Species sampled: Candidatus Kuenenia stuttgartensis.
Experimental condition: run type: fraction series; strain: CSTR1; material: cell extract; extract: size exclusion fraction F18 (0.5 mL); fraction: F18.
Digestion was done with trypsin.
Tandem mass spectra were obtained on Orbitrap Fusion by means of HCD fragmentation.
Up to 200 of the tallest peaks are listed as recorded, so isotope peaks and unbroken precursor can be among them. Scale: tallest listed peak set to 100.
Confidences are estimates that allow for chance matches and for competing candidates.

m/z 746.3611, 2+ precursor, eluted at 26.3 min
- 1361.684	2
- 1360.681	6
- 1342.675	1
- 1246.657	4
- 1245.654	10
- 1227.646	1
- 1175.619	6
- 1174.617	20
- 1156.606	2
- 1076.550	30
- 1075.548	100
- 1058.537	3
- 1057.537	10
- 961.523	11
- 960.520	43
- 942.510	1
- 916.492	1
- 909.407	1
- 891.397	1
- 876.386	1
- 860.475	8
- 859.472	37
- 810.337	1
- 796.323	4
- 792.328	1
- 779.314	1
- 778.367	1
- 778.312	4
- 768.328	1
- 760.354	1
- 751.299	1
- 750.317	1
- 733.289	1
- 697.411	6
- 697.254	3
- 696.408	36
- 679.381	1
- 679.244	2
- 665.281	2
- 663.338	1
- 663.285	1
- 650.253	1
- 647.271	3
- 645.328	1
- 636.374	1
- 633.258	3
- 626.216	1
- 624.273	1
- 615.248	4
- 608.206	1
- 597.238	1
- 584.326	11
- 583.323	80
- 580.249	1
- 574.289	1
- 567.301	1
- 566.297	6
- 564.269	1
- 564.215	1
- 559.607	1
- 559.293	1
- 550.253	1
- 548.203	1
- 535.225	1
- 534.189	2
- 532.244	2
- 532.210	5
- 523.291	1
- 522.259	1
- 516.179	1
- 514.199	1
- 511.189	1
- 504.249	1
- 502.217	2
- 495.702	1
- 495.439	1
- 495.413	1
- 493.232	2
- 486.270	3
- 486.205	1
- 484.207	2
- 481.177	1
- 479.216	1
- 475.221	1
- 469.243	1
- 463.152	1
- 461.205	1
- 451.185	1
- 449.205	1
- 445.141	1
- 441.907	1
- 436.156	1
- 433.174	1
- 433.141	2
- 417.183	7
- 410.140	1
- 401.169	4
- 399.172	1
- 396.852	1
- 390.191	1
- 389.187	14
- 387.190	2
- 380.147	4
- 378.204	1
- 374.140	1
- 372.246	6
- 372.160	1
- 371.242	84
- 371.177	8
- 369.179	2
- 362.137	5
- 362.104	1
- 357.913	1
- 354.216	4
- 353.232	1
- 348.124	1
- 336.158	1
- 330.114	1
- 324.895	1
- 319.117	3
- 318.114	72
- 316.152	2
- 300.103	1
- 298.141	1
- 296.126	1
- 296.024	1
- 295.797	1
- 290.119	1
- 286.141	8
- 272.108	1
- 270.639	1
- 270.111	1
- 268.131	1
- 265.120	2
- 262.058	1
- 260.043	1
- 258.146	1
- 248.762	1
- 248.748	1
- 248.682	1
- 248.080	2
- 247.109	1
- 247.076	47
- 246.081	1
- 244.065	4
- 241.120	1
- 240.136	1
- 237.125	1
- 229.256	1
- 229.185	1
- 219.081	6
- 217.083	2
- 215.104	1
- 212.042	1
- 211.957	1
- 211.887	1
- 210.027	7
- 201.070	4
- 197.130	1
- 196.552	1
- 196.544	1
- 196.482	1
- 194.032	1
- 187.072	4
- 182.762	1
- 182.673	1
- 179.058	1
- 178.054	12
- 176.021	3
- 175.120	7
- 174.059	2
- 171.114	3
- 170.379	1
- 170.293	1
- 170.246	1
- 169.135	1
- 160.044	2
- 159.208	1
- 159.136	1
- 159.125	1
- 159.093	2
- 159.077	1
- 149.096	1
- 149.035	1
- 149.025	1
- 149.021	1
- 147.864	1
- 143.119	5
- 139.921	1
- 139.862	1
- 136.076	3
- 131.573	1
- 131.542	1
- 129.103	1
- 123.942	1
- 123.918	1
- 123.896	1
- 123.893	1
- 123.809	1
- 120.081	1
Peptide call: MDAVDTYIPDPVR
Estimated probability: 99%
Other possibilities: -
PTMs: none
Molecular formula: C65H102N16O22S
Monoisotopic mass: 1490.7075 Da
Error: +0.1 ppm
Matched intensity: 84%
Peak assignments:
1075.548  y_9
371.242  y_3
583.323  y_5
318.114  b_3
247.076  b_2
960.520  y_8
859.472  y_7
696.408  y_6
1076.550  y_9 M+1
1174.617  y_10
389.187  a_4
584.326  y_5 M+1
961.523  y_8 M+1
1245.654  y_11
1057.537  y_9-H2O
860.475  y_7 M+1
286.141  int(DAV)
417.183  b_4
175.120  y_1
697.411  y_6 M+1
1175.619  y_10 M+1
1360.681  y_12
566.297  y_5-NH3
372.246  y_3 M+1
219.081  a_2
143.119  int(AV-CO)
532.210  b_5
362.137  int(DTY-H2O)
401.169  int(DAVD)
354.216  y_3-NH3
187.072  int(DA)
778.312  b_7-H2O
1246.657  y_11 M+1
796.323  b_7
380.147  int(DTY)
615.248  b_6-H2O
319.117  b_3 M+1
633.258  b_6
1058.537  y_9-H2O M+1
486.270  y_4
171.114  int(AV)
136.076  imm. Y
1361.684  y_12 M+1
217.083  int(DT)
265.120  int(TY)
1156.606  y_10-H2O
493.232  int(DTYI)
248.080  b_2 M+1
316.152  int(VDT)
387.190  int(AVDT)
353.232  y_3-H2O
290.119  a_3
891.397  b_8-H2O
300.103  b_3-H2O
469.243  y_4-NH3
298.141  int(VDT-H2O)
514.199  b_5-H2O
909.407  b_8
942.510  y_8-H2O
215.104  int(VD)
378.204  int(TYI)
169.135  int(PV-CO)
197.130  int(PV)
390.191  a_4 M+1
237.125  int(TY-CO)
768.328  a_7
159.077  int(DA-CO)
247.109  int(TY-H2O)
1342.675  y_12-H2O
1227.646  y_11-H2O
679.381  y_6-NH3
567.301  y_5-NH3 M+1
779.314  b_7-H2O M+1
479.216  int(VDTY)
399.172  b_4-H2O